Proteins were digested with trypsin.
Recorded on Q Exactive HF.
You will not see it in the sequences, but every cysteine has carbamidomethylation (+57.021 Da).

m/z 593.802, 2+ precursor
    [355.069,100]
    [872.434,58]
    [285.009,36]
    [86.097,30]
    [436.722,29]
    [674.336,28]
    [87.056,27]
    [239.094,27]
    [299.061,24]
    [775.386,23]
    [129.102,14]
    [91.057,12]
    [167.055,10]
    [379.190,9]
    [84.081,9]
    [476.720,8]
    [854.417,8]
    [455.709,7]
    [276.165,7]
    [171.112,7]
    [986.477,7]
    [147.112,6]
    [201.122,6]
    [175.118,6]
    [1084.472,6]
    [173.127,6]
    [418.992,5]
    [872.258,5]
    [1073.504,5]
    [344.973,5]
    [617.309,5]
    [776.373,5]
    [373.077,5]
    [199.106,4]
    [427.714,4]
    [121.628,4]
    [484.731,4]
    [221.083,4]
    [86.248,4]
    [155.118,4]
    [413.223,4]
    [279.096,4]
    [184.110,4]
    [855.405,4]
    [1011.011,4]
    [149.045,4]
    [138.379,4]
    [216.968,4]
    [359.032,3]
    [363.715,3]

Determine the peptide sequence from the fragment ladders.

Precursor at m/z 593.802 and 2+, hence neutral mass 1185.589 Da.

y ions, from the C-terminus, starting at water plus a proton (19.018):
y1 175.118: +156.100 = R
y2 276.165: +101.047 = T
y3 413.223: +137.058 = H
y5 617.309: +204.086 = a gap that may be F + G (this step gives no order)
y6 674.336: +57.027 = G
y7 775.386: +101.050 = T
y8 872.434: +97.048 = P
y9 986.477: +114.043 = N
y10 1073.504: +87.027 = S
Remaining mass between the last y ion and MH+: 113.09 = L/I

That gives LSNPTG[204.086]HTR; these steps do not settle the rest. Mass does not tell L from I, so L stands for either.

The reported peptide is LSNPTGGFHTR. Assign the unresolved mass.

The gap of 204.086 is GF, calculated 204.090.
Peptide mass: 1185.589 Da (calculated).

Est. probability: 0.99
Peak labels:
86.097 immonium L/I
87.056 immonium N
173.127 a(2)
175.118 y(1)
201.122 b(2)
276.165 y(2)
379.190 y(7)-H2O²⁺
413.223 y(3)
427.714 y(8)-H2O²⁺
436.722 y(8)²⁺
484.731 y(9)-H2O²⁺
617.309 y(5)
674.336 y(6)
775.386 y(7)
854.417 y(8)-H2O
855.405 y(8)-NH3
872.434 y(8)
986.477 y(9)
1073.504 y(10)